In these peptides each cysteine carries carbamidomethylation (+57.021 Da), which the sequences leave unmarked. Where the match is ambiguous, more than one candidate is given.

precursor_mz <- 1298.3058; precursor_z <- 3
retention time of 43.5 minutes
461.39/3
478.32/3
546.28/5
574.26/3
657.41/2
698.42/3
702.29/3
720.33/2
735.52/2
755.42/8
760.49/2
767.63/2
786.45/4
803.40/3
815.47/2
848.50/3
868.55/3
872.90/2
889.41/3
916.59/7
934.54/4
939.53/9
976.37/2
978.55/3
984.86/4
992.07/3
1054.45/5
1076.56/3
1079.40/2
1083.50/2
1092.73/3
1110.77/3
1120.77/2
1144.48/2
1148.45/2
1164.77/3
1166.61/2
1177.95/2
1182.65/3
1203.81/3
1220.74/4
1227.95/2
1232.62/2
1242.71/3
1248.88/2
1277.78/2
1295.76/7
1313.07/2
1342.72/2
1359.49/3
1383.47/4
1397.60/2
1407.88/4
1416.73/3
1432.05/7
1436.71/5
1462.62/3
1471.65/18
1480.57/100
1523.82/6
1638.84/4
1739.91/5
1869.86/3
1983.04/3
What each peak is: b4 = 478.32, b5-17 = 574.26, y6 = 698.42, b6-18 = 702.29, b6 = 720.33, y7 = 755.42, b7-18 = 803.40, y8 = 868.55, b8 = 934.54, y9 = 939.53, y10 = 1054.45, y20^2 = 1120.77, y11 = 1182.65, b11 = 1242.71, y12-18 = 1277.78, y12 = 1295.76, y26^2 = 1383.47, y28-18^2 or y28-17^2 = 1471.65, y28^2 = 1480.57, y14 = 1523.82, y15 = 1638.84, y16 = 1739.91
Possible sequences: {"QEYGIETLPPNLGAAVEELETDEVLQDALGPHTSEK": 0.90}
Modifications: none
Molecular formula: C169H266N42O63
Calculated monoisotopic mass: 3891.8902 Da
Precursor mass error: +1.4 ppm
Intensity explained: 62%
Cleavages seen: 16 of 35
Residues the ladder does not order: Q1-G4, I5-E6, T7-L8, L12-V16, E17-E20, E23-V24, P31-K36

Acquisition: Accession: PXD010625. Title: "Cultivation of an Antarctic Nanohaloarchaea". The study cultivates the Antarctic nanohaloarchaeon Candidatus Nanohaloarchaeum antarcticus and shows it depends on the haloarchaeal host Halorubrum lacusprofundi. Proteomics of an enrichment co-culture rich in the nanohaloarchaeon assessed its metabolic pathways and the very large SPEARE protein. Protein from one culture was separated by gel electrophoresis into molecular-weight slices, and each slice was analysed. Protein digestion was performed with trypsin. The instrument used was Orbitrap Fusion Lumos. Low-resolution MS/MS; allow 0.5 m/z on fragment masses.